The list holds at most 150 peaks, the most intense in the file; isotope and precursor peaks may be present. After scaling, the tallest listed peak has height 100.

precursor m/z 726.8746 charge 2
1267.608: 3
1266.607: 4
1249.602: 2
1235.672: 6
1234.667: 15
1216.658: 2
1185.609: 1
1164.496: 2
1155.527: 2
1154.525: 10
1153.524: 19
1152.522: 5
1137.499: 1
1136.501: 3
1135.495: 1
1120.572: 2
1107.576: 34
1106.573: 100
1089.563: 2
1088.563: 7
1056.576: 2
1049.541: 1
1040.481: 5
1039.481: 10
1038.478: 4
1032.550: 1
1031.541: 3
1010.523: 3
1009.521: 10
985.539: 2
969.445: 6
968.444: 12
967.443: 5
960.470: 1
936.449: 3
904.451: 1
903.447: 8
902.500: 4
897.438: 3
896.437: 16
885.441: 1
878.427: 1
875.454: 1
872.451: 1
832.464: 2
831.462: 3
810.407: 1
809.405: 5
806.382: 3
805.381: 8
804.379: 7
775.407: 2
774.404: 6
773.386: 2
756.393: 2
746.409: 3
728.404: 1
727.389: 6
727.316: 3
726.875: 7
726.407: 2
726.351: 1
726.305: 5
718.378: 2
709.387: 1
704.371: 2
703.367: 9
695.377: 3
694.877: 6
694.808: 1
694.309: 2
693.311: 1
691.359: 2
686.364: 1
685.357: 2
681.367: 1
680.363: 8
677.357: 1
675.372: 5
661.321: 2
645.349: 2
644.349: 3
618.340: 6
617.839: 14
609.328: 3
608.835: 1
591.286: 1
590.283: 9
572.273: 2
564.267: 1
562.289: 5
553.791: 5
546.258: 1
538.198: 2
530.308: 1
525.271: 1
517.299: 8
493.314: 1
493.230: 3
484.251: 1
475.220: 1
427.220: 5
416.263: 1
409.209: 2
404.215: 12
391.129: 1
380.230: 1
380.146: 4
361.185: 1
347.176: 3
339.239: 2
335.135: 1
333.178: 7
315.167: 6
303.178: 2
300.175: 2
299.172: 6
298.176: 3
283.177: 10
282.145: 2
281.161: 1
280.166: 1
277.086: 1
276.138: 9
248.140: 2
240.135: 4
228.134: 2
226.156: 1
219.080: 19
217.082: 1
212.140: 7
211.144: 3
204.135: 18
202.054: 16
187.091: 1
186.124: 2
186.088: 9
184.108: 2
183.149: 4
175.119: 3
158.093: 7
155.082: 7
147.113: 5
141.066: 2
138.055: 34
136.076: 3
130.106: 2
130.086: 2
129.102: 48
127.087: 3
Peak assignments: 147.113 (y1 +K), 204.135 (y2 +G), 333.178 (y3 +E), 404.215 (y4 +A), 517.299 (y5 +L), 680.363 (y6 +Y), 809.405 (y7 +E), 896.437 (y8 +S), 1009.521 (y9 +L), 1106.573 (y10 +P), 553.791 (y10++), 1234.667 (y11 +K), 617.839 (y11++), 691.359 (y12++ +M(+15.99)), 219.080 (b2 +AM(+15.99)), 347.176 (b3 +K), 644.349 (b6 +PLS), 773.386 (b7 +E), 936.449 (b8 +Y), 1049.541 (b9 +L), 525.271 (b9++), 1120.572 (b10 +A), 129.102 (y1-H2O), 130.086 (y1-NH3), 186.124 (y2-H2O), 315.167 (y3-H2O), 878.427 (y8-H2O), 1088.563 (y10-H2O), 1216.658 (y11-H2O), 608.835 (y11-H2O++), 609.328 (y11-NH3++), 155.082 (b2-CH4SO), 283.177 (b3-CH4SO), 380.230 (b4-CH4SO), 493.314 (b5-CH4SO), 709.387 (b7-CH4SO), 872.451 (b8-CH4SO), 985.539 (b9-CH4SO), 1056.576 (b10-CH4SO), 1185.609 (b11-CH4SO), 694.877 (precursor-CH4SO++), 726.875 (precursor++), 183.149 (internal PL-CO), 211.144 (internal PL), 217.082 (internal SE), 226.156 (internal KP), 248.140 (internal M(+15.99)K-CO), 276.138 (internal M(+15.99)K), 280.166 (internal PLS-H2O), 298.176 (internal PLS), 339.239 (internal KPL), 380.146 (internal SEY), 427.220 (internal PLSE), 493.230 (internal LSEY), 590.283 (internal PLSEY), 703.367 (internal PLSEYL), 136.076 (imm(Y)), 130.106 (y1-H2O iso1), 591.286 (internal PLSEY iso1), 618.340 (y11++ iso1), 645.349 (b6 iso1), 681.367 (y6 iso1), 695.377 (precursor-CH4SO++ iso1), 704.371 (internal PLSEYL iso1), 727.389 (precursor++ iso1), 810.407 (y7 iso1), 897.438 (y8 iso1), 1010.523 (y9 iso1), 1089.563 (y10-H2O iso1), 1107.576 (y10 iso1), 1235.672 (y11 iso1)
Matches:
1) AM(+15.99)KPLSEYLAEGK - 99%
Molecular formula: C64H105N15O21S; Cleavages seen: 12 of 12; Order taken from the database: none

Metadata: The material is from Borreliella burgdorferi. Sample conditions: run type: fraction series; strain: B31-5A4; extract: total proteome, high pH reversed-phase fractionation; fraction: fraction 5.